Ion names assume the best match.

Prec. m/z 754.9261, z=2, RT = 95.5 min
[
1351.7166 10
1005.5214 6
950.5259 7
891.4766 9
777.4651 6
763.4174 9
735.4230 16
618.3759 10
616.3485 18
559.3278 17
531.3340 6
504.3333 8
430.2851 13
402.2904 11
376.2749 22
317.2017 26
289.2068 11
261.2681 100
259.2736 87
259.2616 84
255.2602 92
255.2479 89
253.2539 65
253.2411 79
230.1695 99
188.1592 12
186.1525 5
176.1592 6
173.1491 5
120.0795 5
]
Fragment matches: 230.1695 cleaved tag, 317.2017 b1, 376.2749 y1, 616.3485 b4, 559.3278 b3, 735.4230 a5, 430.2851 b2, 289.2068 a1, 402.2904 a2, 618.3759 y3, 763.4174 b5, 891.4766 b6, 504.3333 y2, 950.5259 y6, 1005.5214 b7, 531.3340 a3, 120.0795 imm(F)
Peptide: [TMT6plex]-SLEGFQNQK[TMT6plex] 0.99
Elemental formula: C61[13C]8H111N15[15N]2O20 | Precursor mass error: -1.6 ppm | Bond coverage: 8 of 8 | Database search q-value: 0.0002 | Taxon: Mytilus galloprovincialis | Precursor neutral mass: 1507.838 Da

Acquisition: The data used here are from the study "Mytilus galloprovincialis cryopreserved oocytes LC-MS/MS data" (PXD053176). The analysed material came from Mytilus galloprovincialis. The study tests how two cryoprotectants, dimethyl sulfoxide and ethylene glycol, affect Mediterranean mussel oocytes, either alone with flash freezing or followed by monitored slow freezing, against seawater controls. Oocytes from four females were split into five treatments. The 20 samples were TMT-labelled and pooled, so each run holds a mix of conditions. Recorded for this sample: material: oocytes; multiplexed conditions: seawater control, DMSO 1.5 M, ethylene glycol 1.5 M, each cryoprotectant with flash freezing or monitored slow freezing; fraction: 5. Proteolysis: trypsin. Note that the instrument was LTQ Orbitrap Elite.